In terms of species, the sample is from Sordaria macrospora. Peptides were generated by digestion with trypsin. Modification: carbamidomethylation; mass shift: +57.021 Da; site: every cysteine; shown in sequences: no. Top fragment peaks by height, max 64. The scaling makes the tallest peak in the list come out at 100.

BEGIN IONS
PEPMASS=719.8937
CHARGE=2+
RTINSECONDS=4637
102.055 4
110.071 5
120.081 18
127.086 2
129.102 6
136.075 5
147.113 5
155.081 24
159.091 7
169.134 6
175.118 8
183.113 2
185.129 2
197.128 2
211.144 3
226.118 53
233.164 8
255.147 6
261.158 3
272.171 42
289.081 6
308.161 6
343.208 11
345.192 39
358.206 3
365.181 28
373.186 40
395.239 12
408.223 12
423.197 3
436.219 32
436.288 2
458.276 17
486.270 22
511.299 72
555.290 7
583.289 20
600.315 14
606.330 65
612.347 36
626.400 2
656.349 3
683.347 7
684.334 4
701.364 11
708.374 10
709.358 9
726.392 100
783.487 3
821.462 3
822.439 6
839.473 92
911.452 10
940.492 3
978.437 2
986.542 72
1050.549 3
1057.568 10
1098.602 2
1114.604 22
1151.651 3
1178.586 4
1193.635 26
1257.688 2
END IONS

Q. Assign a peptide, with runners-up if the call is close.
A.
  QVPGAFLNTPAAPR, 0.99

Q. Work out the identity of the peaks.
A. 120.081 [immonium F], 127.086 [internal PG-CO], 155.081 [internal PG], 169.134 [internal VP-CO], 175.118 [y1], 197.128 [internal VP], 226.118 [internal PGA], 233.164 [internal FL-CO], 255.147 [y2-NH3], 261.158 [internal FL], 272.171 [y2], 308.161 [b3-NH3], 343.208 [y3], 365.181 [b4-NH3], 373.186 [internal PGAF], 436.219 [b5-NH3], 486.270 [internal PGAFL], 511.299 [y5], 583.289 [b6-NH3], 600.315 [b6], 606.330 [y12²⁺], 612.347 [y6], 708.374 [y7-H2O], 709.358 [y7-NH3], 726.392 [y7], 821.462 [y8-H2O], 822.439 [y8-NH3], 839.473 [y8], 986.542 [y9], 1057.568 [y10], 1114.604 [y11], 1193.635 [y12-H2O]

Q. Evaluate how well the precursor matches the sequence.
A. The m/z should be 719.8937 in theory, so the error is 0.0 ppm.

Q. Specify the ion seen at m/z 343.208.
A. What appears at m/z 343.208 is y3, namely the last 3 residues (APR), charge 1+.

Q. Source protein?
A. Non-repetitive nucleoporin (SMACR_01145, A0A8S8ZP08), residues 9 to 22.